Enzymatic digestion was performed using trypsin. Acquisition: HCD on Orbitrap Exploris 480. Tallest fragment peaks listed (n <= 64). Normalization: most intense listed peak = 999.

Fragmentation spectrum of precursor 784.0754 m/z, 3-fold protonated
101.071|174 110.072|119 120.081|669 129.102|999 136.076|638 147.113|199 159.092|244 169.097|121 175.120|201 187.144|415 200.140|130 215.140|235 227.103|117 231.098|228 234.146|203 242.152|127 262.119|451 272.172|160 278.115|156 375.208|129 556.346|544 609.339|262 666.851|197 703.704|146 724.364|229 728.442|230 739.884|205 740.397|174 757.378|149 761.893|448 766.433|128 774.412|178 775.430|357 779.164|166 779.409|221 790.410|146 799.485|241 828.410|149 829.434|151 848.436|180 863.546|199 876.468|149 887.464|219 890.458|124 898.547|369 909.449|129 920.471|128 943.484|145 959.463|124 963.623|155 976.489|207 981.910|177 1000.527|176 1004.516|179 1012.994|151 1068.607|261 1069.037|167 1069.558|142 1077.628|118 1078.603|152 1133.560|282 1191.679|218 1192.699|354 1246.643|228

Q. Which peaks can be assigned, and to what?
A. 101.071 (imm. Q), 129.102 (y1-H2O), 136.076 (imm. Y), 147.113 (y1), 159.092 (imm. W), 187.144 (a2), 215.140 (b2), 234.146 (y2), 609.339 (b10^2+), 666.851 (b11^2+), 724.364 (b12^2+), 790.410 (y6), 848.436 (b7), 909.449 (b15^2+), 959.463 (b8-NH3), 976.489 (b8), 1000.527 (y8-H2O), 1133.560 (y9), 1246.643 (y10)

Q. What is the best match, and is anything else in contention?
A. TLANRYEQKLDDIQEWLSK
Match probability: 99%

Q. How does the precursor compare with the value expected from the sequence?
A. A theoretical m/z of 784.0728 puts the error at +3.4 ppm.

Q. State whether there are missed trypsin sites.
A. 2 skipped, after R5 and K9.